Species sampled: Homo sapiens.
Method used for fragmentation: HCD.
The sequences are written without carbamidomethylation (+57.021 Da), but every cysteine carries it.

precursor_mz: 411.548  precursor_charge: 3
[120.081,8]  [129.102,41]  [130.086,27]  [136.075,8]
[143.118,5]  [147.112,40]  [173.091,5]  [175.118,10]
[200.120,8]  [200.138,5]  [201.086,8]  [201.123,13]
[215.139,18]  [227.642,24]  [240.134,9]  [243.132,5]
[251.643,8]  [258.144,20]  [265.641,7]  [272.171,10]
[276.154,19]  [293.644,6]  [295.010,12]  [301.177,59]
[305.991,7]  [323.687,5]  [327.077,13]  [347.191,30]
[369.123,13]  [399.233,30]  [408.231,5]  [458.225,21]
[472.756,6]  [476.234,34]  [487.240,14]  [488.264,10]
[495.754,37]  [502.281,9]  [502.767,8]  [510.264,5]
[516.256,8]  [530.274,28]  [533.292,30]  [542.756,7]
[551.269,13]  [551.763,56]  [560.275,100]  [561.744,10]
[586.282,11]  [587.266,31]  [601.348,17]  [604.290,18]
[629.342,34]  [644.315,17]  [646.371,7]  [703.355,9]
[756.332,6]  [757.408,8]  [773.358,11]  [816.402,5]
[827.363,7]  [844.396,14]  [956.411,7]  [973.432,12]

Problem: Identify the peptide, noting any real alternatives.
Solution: IERMVQEAEK (confident, 99%)

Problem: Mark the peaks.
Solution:
147.112  y1
276.154  y2
347.191  y3
476.234  y4
604.290  y5
703.355  y6
495.754  y8^2
560.275  y9^2
243.132  b2
399.233  b3
200.120  b3^2
530.274  b4
265.641  b4^2
629.342  b5
129.102  y1-H2O
130.086  y1-NH3
258.144  y2-H2O
458.225  y4-H2O
586.282  y5-H2O
587.266  y5-NH3
293.644  y5-H2O^2
487.240  y8-NH3^2
551.269  y9-H2O^2
551.763  y9-NH3^2
215.139  a2
502.281  a4
601.348  a5
173.091  internal EA-CO
201.086  internal EA
516.256  internal ERMV

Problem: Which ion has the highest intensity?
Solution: m/z 560.275: y9^2, the last 9 residues (ERMVQEAEK), charge 2+.

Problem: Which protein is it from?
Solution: Heat shock cognate 71 kDa protein (HSPA8, P11142), residues 515 to 524 (not unique: other genes encoding it, 2).